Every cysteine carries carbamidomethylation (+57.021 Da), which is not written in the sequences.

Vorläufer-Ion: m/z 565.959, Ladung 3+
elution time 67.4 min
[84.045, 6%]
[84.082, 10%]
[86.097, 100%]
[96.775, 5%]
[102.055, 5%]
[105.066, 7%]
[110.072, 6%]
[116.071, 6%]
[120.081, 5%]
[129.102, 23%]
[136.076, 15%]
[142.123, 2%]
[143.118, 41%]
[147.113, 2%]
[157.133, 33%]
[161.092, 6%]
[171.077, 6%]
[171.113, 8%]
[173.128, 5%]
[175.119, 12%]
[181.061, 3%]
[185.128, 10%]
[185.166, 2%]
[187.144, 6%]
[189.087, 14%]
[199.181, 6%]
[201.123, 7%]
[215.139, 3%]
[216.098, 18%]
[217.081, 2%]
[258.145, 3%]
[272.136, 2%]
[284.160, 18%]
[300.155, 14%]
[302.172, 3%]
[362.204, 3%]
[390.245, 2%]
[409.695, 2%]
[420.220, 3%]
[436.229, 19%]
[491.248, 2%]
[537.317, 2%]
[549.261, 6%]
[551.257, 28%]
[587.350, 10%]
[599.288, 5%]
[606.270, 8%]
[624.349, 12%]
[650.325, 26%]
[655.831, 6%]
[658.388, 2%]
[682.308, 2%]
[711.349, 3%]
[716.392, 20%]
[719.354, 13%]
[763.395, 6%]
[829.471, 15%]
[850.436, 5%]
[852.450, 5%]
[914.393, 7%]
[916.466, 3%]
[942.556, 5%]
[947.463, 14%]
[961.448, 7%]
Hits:
  GISQITDEDISFSKR (very strong)
Modified residues: none
Formula: C72H118N20O27
Calculated monoisotopic mass: 1694.8475 Da
Intensity explained: 35%
From protein: Homoserine dehydrogenase (hom, P19582)
Protein positions: 227-241
Taxon: Bacillus subtilis
Peak labels:
y1: 175.119
y3: 390.245
y4: 537.317
y5: 624.349
y7: 852.450
y8^2: 491.248
y10^2: 599.288
y11^2: 655.831
b2: 171.113
b3: 258.145
y12-NH3^2: 711.349
a2: 143.118
imm(E-H2O): 84.045
imm(K-NH3): 84.082
imm(L/I): 86.097
imm(E): 102.055
imm(F): 120.081
Likely co-fragmented peptide: STLLEVNNLK/2 at m/z 565.83, with y1 147.113, b2 189.087, b3 302.172, y5 587.350, y6 716.392, y7 829.471, y8 942.556

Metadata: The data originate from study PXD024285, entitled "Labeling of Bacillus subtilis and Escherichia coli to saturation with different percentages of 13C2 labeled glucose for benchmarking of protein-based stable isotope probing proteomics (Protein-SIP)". Species listed for the study: Escherichia coli and Bacillus subtilis subsp. subtilis 6051-HGW. Recorded for this sample: strain: ATCC 6051; material: cells; medium: Bacillus minimal medium with glucose; treatment: glucose-2-13C labeling; dose: 0% 13C2 glucose (natural abundance). Protein digestion was performed with trypsin. Mass spectrometer: Q Exactive Plus. Fragmentation method: HCD.